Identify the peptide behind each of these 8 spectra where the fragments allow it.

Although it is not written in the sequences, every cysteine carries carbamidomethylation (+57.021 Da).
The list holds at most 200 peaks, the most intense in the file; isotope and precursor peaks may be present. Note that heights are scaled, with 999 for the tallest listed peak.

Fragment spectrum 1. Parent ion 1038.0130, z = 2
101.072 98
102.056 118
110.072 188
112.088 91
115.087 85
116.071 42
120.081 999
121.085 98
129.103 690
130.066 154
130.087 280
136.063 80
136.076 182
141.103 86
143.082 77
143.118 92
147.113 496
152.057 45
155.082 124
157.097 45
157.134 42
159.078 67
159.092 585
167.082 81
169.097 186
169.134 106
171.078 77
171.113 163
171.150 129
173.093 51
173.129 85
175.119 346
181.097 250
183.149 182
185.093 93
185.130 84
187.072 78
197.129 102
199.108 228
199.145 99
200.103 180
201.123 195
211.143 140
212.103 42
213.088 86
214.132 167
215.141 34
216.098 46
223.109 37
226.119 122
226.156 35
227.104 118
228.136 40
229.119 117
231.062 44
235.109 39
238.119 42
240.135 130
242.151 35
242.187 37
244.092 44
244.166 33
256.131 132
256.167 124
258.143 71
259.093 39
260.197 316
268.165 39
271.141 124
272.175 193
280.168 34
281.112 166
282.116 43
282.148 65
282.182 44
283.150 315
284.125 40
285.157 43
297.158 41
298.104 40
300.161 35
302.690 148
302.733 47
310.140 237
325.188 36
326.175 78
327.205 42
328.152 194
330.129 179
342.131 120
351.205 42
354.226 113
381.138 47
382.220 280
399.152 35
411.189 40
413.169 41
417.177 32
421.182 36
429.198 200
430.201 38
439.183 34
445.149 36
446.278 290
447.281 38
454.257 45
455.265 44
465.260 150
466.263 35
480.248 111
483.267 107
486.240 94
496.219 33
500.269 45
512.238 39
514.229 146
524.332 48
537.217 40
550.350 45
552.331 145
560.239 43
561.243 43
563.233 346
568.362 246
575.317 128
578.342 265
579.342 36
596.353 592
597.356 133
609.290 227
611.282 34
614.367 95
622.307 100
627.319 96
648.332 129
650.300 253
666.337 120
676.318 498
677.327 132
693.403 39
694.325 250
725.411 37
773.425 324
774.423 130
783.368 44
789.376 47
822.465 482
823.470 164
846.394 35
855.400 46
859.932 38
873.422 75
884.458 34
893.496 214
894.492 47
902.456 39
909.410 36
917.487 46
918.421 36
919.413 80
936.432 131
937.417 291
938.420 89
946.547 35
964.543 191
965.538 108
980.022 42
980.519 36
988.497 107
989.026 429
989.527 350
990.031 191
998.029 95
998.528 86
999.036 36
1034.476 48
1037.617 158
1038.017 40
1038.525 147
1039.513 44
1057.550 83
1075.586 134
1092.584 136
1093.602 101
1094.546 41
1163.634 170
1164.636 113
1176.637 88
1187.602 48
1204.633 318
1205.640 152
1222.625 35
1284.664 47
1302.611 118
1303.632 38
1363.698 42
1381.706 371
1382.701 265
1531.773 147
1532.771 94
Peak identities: 102.056 imm E, 112.088 imm R-NH3, 129.103 y1-H2O, 130.087 y1-NH3, 147.113 y1, 159.092 imm W, 214.132 b2, 242.187 y2-H2O, 260.197 y2, 283.150 b3-H3PO4, 310.140 EPT-H2O internal, 328.152 EPT internal, 351.205 PPGV internal, 382.220 b4-H3PO4, 417.177 TEW internal, 446.278 y3, 447.281 y3 iso1, 480.248 PPGVE internal, 483.267 b5-H3PO4, 512.238 PGVEE internal, 514.229 PTEW internal, 563.233 b5-H2O, 575.317 y4, 596.353 b6-H3PO4, 597.356 b6-H3PO4 iso1, 609.290 PPGVEE internal, 627.319 PTEWL internal, 666.337 a6, 676.318 b6-H2O, 677.327 b6-H2O iso1, 693.403 b7-H3PO4, 694.325 b6, 773.425 y6, 774.423 y6 iso1, 884.458 y7-H2O, 902.456 y7, 946.547 b10-H3PO4, 989.026 precursor-H3PO4²⁺, 989.527 precursor-H3PO4²⁺ iso1, 990.031 precursor-H3PO4²⁺ iso2, 1038.017 precursor²⁺, 1075.586 b11-H3PO4, 1187.602 y10, 1204.633 b12-H3PO4, 1205.640 b12-H3PO4 iso1, 1284.664 y11, 1302.611 b12, 1363.698 y12-H2O, 1381.706 y12, 1382.701 y12 iso1, 1531.773 b15-H3PO4, 1532.771 b15-H3PO4 iso1
Leading candidate: RGS(ph)VTLPPGVEEPTEWLK (confident)

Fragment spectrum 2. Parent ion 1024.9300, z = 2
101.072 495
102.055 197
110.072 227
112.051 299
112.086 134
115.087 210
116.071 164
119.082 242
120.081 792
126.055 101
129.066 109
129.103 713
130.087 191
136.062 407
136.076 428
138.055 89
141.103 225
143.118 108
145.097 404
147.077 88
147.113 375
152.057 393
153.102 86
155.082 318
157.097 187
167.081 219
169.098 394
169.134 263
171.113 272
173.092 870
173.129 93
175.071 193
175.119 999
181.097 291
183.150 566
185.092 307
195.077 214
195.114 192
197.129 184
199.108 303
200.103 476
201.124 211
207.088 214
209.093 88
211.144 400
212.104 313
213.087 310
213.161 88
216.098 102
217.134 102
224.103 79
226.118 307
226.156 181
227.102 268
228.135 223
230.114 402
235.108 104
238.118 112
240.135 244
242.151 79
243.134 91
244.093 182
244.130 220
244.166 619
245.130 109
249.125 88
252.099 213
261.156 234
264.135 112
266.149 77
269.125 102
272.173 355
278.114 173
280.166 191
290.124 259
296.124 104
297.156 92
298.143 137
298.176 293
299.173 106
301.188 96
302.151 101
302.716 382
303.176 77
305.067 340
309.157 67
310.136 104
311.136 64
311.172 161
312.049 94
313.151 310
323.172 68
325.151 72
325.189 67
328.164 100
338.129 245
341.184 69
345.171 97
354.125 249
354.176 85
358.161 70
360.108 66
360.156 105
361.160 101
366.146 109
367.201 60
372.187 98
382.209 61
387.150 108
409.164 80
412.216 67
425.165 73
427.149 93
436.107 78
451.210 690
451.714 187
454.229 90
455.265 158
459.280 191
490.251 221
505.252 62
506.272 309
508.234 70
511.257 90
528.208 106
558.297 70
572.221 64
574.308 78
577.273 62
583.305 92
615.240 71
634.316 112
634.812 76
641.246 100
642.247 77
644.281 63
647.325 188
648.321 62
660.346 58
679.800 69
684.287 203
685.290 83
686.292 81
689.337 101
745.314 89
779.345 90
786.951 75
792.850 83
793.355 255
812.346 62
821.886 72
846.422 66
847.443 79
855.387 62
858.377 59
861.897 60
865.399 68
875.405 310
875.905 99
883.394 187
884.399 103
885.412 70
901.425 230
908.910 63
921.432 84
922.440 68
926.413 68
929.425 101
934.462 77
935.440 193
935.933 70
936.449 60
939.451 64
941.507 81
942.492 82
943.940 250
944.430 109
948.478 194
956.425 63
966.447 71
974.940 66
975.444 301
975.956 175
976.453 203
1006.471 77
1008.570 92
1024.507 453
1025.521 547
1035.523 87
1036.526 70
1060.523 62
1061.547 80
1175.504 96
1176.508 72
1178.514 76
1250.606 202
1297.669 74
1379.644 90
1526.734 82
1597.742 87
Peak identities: 102.055 imm E, 110.072 imm H, 112.086 imm R-NH3, 120.081 imm F, 175.119 y1, 207.088 b2-H3PO4, 305.067 b2, 354.125 b3-H3PO4, 425.165 b4-H3PO4, 505.252 y4, 572.221 b5-H3PO4, 647.325 y6, 847.443 y8, 948.478 y9, 1035.523 y10, 1036.526 y10 iso1, 1250.606 y12, 1379.644 y13, 1526.734 y14, 1597.742 y15
Leading candidate: S(ph)HM(ox)AFENTSTSIAAAQMR (fairly confident)

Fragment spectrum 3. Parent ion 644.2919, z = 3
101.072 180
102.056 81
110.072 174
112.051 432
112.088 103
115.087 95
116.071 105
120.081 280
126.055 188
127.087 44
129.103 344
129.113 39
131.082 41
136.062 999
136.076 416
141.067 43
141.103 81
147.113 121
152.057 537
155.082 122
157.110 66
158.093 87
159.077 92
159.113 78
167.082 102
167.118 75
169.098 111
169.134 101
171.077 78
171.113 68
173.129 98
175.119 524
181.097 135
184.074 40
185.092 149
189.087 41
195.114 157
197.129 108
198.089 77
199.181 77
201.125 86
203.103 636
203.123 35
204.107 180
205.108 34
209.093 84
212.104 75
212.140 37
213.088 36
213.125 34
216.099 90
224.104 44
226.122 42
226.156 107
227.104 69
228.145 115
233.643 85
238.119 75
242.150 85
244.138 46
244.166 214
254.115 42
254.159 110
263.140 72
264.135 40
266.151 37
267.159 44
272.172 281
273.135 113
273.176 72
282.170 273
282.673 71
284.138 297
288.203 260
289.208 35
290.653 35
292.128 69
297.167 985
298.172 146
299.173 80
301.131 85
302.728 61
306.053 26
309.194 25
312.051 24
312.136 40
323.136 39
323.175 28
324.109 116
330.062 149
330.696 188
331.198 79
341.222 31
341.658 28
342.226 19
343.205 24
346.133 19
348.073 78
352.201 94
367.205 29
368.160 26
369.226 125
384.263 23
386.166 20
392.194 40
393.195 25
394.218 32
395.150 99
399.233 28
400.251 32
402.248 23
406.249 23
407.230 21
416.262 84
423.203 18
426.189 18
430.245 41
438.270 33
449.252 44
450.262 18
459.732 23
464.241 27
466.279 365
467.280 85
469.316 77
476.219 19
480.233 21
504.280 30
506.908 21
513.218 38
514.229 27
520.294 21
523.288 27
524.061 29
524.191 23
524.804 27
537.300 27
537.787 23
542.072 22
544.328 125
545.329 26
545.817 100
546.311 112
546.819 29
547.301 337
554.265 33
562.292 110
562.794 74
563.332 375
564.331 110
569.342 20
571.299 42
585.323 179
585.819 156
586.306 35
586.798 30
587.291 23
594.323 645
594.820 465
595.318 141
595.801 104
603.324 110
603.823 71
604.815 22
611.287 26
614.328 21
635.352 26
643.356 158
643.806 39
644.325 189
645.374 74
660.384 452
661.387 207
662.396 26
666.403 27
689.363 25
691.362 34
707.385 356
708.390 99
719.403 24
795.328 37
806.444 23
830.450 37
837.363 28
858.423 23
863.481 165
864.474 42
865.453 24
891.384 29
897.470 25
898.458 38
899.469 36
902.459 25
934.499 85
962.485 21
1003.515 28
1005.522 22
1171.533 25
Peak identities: 101.072 imm Q, 112.088 imm R-NH3, 129.113 imm R, 131.082 a2, 136.076 imm Y, 141.067 b2-H2O, 157.110 y1-H2O, 158.093 y1-NH3, 159.077 b2, 175.119 y1, 288.203 y2, 289.208 y2 iso1, 386.166 b5-H3PO4, 399.233 y3-NH3, 416.262 y3, 544.328 y4, 545.329 y4 iso1, 554.265 b7-H3PO4, 707.385 y5, 708.390 y5 iso1, 806.444 y6, 863.481 y7
Leading candidate: ASTGS(ph)PASSNGAGVYQQLR (tentative); else ASTGSPASS(ph)NGAGVYQQLR (doubtful); else ASTGSPAS(ph)SNGAGVYQQLR (doubtful); else AST(ph)GSPASSNGAGVYQQLR (doubtful)
The fragments leave the site open.

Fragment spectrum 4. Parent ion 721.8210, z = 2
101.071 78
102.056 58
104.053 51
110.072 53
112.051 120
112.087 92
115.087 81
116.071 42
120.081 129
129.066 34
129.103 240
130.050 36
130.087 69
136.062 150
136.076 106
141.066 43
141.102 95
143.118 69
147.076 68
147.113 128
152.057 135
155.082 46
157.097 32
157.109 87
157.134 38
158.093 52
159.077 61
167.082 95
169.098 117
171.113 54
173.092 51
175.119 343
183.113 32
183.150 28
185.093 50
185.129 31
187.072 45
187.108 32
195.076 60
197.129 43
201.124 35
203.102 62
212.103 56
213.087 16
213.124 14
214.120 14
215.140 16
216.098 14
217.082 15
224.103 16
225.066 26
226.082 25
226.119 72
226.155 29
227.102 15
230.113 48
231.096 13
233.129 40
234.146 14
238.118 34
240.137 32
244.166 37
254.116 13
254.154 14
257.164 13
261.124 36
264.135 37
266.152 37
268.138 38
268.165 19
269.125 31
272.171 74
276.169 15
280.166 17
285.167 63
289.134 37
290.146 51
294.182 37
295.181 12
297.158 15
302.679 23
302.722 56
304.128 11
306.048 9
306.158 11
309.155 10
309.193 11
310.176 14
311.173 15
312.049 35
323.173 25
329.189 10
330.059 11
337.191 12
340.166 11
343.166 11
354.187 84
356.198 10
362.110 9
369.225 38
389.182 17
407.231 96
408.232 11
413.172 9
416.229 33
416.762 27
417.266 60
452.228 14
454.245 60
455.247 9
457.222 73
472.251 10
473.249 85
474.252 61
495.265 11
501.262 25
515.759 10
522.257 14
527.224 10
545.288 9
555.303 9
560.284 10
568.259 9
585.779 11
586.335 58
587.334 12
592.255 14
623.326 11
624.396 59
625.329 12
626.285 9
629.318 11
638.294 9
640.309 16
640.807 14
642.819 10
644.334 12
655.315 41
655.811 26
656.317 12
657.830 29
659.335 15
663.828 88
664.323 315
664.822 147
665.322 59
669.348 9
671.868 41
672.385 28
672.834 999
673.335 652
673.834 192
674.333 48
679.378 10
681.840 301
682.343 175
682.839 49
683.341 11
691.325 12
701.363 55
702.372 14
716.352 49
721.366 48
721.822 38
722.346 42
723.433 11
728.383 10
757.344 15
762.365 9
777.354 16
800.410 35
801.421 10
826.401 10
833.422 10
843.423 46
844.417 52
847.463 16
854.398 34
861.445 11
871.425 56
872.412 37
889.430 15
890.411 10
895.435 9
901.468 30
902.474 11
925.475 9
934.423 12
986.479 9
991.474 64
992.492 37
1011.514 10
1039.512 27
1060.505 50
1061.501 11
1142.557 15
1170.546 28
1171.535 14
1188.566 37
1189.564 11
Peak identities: 101.071 imm Q, 104.053 imm M, 112.087 imm R-NH3, 120.081 imm F, 157.109 y1-H2O, 158.093 y1-NH3, 175.119 y1, 226.119 GAP internal, 268.138 b2-NH3, 285.167 b2, 289.134 y2-NH3, 297.158 GAPA internal, 306.158 y2, 354.187 b3-H3PO4, 457.222 y4-NH3, 501.262 b4-H3PO4, 545.288 y5, 585.779 b12-H3PO4²⁺, 629.318 b5-H3PO4, 659.335 y7, 672.834 precursor-H3PO4²⁺, 673.335 precursor-H3PO4²⁺ iso1, 673.834 precursor-H3PO4²⁺ iso2, 674.333 precursor-H3PO4²⁺ iso3, 716.352 y8, 721.822 precursor²⁺, 844.417 y9, 871.425 b9-H3PO4, 991.474 y10, 1039.512 b11-H3PO4, 1060.505 y11-H3PO4, 1061.501 y11-H3PO4 iso1, 1170.546 b12-H3PO4, 1188.566 y12-H3PO4, 1189.564 y12-H3PO4 iso1
Leading candidate: RQS(ph)FQGGGAPAMR (confident)

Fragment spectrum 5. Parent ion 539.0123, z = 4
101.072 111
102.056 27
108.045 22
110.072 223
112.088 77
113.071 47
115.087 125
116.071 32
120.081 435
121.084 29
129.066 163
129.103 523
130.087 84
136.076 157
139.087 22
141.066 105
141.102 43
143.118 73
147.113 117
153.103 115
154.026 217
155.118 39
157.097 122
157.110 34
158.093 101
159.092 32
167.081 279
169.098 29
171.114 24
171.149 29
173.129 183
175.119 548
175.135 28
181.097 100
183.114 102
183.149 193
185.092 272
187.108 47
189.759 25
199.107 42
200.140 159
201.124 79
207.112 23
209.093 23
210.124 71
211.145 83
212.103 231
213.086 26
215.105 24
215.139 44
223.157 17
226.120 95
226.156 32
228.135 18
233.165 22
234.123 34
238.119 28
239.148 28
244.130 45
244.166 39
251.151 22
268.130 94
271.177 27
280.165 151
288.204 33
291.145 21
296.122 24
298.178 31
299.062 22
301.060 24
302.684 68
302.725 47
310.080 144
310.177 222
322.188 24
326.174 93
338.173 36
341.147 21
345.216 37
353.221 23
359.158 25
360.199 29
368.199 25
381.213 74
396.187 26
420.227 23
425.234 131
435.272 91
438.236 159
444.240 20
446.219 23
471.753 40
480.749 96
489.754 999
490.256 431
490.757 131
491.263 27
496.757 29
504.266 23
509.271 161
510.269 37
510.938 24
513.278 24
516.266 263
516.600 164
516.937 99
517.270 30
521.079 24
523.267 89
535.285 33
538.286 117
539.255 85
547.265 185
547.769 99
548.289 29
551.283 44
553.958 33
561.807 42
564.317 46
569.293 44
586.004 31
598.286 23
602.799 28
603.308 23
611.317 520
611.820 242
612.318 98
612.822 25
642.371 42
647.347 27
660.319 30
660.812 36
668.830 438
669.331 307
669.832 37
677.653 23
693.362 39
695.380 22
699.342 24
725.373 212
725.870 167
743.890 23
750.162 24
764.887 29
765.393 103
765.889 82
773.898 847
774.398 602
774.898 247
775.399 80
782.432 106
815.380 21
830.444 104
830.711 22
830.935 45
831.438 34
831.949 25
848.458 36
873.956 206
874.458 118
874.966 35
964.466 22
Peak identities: 101.072 a2, 102.056 imm E, 112.088 imm R-NH3, 120.081 imm F, 121.084 imm F iso1, 129.066 b2, 157.097 PS-CO internal, 157.110 y1-H2O, 158.093 y1-NH3, 167.081 PS-H2O internal, 173.129 SL-CO internal, 175.119 y1, 183.114 SL-H2O internal, 183.149 LP-CO internal, 185.092 PS internal, 201.124 SL internal, 211.145 LP internal, 212.103 b3-H3PO4, 244.130 DK internal, 271.177 y2-NH3, 280.165 PSL-H2O internal, 288.204 y2, 298.178 PSL internal, 310.080 b3, 326.174 PLD internal, 338.173 y5-H2O²⁺, 359.158 DKD internal, 396.187 b5-H3PO4, 425.234 y6²⁺, 435.272 y3, 446.219 y10³⁺, 480.749 y7-H2O²⁺, 489.754 y7²⁺, 490.256 y7²⁺ iso1, 490.757 y7²⁺ iso2, 491.263 y7²⁺ iso3, 509.271 b6-H3PO4, 516.266 y12³⁺, 516.600 y12³⁺ iso1, 516.937 y12³⁺ iso2, 517.270 y12³⁺ iso3, 547.265 y8²⁺, 547.769 y8²⁺ iso1, 553.958 y13³⁺, 564.317 y4, 569.293 PLDKD internal, 602.799 y9-NH3²⁺, 611.317 y9²⁺, 611.820 y9²⁺ iso1, 612.318 y9²⁺ iso2, 612.822 y9²⁺ iso3, 660.319 b17³⁺, 668.830 y10²⁺, 669.331 y10²⁺ iso1, 669.832 y10²⁺ iso2, 693.362 y5, 725.373 y11²⁺, 725.870 y11²⁺ iso1, 764.887 y12-H2O²⁺, 765.393 y12-NH3²⁺, 765.889 y12-NH3²⁺ iso1, 773.898 y12²⁺, 774.398 y12²⁺ iso1, 774.898 y12²⁺ iso2, 775.399 y12²⁺ iso3, 830.444 y13²⁺, 873.956 y14²⁺, 874.458 y14²⁺ iso1, 874.966 y14²⁺ iso2
Leading candidate: AGT(ph)PSLPLDKDEREEFLR (confident)

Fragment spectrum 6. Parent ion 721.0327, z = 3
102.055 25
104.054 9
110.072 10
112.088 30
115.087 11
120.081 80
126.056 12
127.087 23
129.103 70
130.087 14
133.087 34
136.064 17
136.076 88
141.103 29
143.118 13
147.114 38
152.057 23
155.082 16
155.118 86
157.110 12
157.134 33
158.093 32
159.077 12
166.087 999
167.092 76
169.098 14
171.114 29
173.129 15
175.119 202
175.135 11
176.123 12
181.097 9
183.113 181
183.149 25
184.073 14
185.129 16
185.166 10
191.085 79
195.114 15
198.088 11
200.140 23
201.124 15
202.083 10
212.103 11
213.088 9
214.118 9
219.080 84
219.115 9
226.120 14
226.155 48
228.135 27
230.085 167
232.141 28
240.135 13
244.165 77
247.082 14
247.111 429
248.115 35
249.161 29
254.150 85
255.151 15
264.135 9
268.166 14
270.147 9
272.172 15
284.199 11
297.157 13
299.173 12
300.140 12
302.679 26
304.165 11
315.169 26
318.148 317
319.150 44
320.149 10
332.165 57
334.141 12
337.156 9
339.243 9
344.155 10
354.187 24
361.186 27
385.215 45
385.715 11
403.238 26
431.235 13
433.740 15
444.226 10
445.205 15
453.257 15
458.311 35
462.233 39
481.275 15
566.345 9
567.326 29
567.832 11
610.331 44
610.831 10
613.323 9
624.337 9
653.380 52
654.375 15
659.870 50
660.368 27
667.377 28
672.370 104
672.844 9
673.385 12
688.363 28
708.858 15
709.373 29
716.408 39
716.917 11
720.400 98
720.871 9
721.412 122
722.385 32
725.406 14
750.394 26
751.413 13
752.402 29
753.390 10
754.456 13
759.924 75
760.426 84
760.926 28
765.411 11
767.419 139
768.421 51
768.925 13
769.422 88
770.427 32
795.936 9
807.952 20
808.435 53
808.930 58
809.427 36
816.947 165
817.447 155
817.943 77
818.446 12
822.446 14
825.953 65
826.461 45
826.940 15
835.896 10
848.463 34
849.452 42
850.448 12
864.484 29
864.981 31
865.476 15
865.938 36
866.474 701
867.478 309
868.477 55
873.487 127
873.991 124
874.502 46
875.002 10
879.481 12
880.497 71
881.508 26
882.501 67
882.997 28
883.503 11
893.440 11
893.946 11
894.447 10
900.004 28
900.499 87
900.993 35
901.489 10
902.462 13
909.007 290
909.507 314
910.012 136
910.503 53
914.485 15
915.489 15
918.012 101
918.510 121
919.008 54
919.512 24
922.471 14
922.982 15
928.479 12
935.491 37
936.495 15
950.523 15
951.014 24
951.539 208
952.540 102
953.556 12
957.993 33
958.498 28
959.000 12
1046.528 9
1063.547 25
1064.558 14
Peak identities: 102.055 imm E, 104.054 imm M, 112.088 imm R-NH3, 157.110 y1-H2O, 157.134 AL-CO internal, 158.093 y1-NH3, 159.077 TG internal, 173.129 SI-CO internal, 175.119 y1, 176.123 y1 iso1, 181.097 y3²⁺, 183.113 b2-CH4SO, 184.073 NS-H2O internal, 185.129 AL internal, 191.085 M(ox)A-CO internal, 195.114 PP internal, 200.140 LN-CO internal, 201.124 SI internal, 202.083 NS internal, 219.080 M(ox)A internal, 219.115 a2, 228.135 LN internal, 247.111 b2, 248.115 b2 iso1, 254.150 b3-CH4SO, 255.151 b3-CH4SO iso1, 297.157 LNS-H2O internal, 299.173 ALN internal, 300.140 b3-H2O, 304.165 y2, 315.169 LNS internal, 318.148 b3, 319.150 b3 iso1, 332.165 M(ox)AL internal, 344.155 y3-NH3, 361.186 y3, 385.215 y7²⁺, 385.715 y7²⁺ iso1, 403.238 a4, 431.235 b4, 433.740 y8²⁺, 444.226 y4-H2O, 445.205 y4-NH3, 462.233 y4, 481.275 b5-CH4SO, 610.331 y11-H3PO4²⁺, 610.831 y11-H3PO4²⁺ iso1, 659.870 y12-H3PO4²⁺, 660.368 y12-H3PO4²⁺ iso1, 672.370 y6, 708.858 y12²⁺, 716.408 y13-H3PO4²⁺, 751.413 y7-H2O, 752.402 y7-NH3, 759.924 y14-H3PO4²⁺, 760.426 y14-H3PO4²⁺ iso1, 760.926 y14-H3PO4²⁺ iso2, 769.422 y7, 770.427 y7 iso1, 816.947 y15-H3PO4²⁺, 817.447 y15-H3PO4²⁺ iso1, 817.943 y15-H3PO4²⁺ iso2, 818.446 y15-H3PO4²⁺ iso3, 848.463 y8-H2O, 849.452 y8-NH3, 850.448 y8-NH3 iso1, 865.938 y15²⁺, 866.474 y8, 867.478 y8 iso1, 868.477 y8 iso2, 873.487 y16-H3PO4²⁺, 873.991 y16-H3PO4²⁺ iso1, 909.007 y17-H3PO4²⁺, 909.507 y17-H3PO4²⁺ iso1, 910.012 y17-H3PO4²⁺ iso2, 922.471 y16²⁺, 935.491 y9-H3PO4, 936.495 y9-H3PO4 iso1, 957.993 y17²⁺, 958.498 y17²⁺ iso1, 959.000 y17²⁺ iso2, 1063.547 y10-H3PO4, 1064.558 y10-H3PO4 iso1
Leading candidate: VM(ox)ALNSIVRQS(ph)PPPITGER (confident)

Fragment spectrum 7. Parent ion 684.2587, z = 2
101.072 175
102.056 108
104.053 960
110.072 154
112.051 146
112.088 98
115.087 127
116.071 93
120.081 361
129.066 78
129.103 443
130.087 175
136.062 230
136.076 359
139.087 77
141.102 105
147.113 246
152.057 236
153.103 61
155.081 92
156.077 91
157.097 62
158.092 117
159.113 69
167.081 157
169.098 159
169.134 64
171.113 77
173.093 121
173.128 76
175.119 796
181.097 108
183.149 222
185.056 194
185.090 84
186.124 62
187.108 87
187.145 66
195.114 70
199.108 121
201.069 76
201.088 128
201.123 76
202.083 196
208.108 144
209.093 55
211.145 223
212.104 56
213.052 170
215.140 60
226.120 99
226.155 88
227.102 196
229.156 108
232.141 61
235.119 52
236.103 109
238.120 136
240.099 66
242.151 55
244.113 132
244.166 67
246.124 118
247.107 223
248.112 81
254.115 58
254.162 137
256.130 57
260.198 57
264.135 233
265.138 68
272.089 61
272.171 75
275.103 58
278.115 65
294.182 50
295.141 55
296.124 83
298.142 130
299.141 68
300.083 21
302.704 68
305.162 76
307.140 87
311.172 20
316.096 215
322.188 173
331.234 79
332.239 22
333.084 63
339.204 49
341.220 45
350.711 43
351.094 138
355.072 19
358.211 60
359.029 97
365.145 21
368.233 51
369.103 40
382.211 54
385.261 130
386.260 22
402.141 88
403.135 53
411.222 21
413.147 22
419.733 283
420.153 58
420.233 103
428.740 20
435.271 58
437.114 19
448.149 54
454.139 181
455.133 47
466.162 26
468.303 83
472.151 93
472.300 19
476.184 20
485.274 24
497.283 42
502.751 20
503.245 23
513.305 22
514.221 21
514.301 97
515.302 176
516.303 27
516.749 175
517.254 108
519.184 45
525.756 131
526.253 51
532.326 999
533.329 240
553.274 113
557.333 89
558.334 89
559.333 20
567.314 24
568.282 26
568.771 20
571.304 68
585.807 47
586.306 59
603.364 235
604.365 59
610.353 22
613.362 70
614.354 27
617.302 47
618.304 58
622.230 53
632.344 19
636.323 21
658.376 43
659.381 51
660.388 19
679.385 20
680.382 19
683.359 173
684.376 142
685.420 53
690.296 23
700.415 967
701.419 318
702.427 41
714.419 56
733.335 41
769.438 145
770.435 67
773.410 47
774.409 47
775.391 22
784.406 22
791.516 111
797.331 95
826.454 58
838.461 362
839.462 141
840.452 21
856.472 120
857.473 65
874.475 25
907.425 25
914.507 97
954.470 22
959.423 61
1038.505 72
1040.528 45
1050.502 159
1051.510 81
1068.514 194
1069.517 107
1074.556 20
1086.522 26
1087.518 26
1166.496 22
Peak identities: 104.053 imm M, 112.088 imm R-NH3, 120.081 imm F, 158.092 y1-NH3, 175.119 y1, 201.069 b2-H3PO4, 305.162 y2-NH3, 316.096 b3-H3PO4, 322.188 y2, 350.711 y6²⁺, 358.211 PLF internal, 428.740 y8-H3PO4²⁺, 435.271 y3, 515.302 y4-NH3, 516.303 y4-NH3 iso1, 532.326 y4, 533.329 y4 iso1, 603.364 y5, 604.365 y5 iso1, 700.415 y6, 701.419 y6 iso1, 702.427 y6 iso2, 769.438 y7-H3PO4, 770.435 y7-H3PO4 iso1, 856.472 y8-H3PO4, 857.473 y8-H3PO4 iso1
Leading candidate: MS(ph)DSS(ph)PAPLFR (fairly confident)

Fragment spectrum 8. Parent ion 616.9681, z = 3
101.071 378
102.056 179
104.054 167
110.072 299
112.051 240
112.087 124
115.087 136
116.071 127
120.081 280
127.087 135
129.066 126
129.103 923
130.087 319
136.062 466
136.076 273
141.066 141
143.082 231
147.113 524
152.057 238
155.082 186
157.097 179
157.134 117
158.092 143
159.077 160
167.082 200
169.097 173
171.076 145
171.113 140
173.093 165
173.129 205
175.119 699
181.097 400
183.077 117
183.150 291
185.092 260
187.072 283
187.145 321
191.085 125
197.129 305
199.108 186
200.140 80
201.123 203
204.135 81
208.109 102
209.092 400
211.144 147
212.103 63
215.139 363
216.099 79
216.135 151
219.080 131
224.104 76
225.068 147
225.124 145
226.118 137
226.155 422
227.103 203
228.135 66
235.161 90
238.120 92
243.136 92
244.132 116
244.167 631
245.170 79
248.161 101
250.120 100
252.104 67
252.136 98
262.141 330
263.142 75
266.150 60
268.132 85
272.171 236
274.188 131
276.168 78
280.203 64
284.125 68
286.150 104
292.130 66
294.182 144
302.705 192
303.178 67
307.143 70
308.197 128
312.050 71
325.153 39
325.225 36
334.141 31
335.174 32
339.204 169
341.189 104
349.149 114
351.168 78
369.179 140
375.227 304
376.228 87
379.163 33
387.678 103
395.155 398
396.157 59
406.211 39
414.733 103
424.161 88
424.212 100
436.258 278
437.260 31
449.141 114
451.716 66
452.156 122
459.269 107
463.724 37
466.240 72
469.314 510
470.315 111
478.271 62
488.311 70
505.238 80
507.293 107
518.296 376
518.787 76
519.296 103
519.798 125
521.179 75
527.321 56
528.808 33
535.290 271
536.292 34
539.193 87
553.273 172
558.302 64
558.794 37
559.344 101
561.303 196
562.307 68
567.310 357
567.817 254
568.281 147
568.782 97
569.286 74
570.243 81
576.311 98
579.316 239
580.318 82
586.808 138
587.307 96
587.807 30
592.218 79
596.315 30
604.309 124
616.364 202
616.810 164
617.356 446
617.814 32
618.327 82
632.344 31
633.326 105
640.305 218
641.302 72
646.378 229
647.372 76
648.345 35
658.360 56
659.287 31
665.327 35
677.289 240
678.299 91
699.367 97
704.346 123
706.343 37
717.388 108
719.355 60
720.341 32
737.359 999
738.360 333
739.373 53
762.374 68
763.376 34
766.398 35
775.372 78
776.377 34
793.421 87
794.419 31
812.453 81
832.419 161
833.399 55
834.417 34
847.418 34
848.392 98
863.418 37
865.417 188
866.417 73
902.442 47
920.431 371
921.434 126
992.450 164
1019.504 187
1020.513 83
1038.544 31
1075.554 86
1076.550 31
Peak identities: 101.071 imm Q, 112.087 imm R-NH3, 136.076 imm Y, 158.092 y1-NH3, 171.076 b2-H3PO4, 175.119 y1, 268.132 b3-H3PO4, 286.150 y2-NH3, 303.178 y2, 369.179 y6²⁺, 449.141 b4-H2O, 466.240 y3, 553.273 y4, 579.316 b6-H3PO4, 580.318 b6-H3PO4 iso1, 586.808 y10²⁺, 587.307 y10²⁺ iso1, 587.807 y10²⁺ iso2, 640.305 y5, 677.289 b6, 737.359 y6, 738.360 y6 iso1, 848.392 y7-NH3, 865.417 y7, 866.417 y7 iso1, 1075.554 y9, 1076.550 y9 iso1
Leading candidate: TS(ph)PTPLPPIQPSSYQR (leaning); else TSPT(ph)PLPPIQPSSYQR (doubtful)
The fragments leave the site open.

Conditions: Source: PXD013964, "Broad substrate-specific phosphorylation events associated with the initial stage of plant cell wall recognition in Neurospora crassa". Sample: Neurospora crassa. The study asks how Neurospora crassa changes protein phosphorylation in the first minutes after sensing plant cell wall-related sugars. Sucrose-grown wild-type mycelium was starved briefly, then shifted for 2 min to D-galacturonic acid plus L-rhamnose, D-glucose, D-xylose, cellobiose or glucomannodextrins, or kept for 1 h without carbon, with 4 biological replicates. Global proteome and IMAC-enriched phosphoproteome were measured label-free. Cleavage enzyme: trypsin. MS/MS acquired on Q Exactive.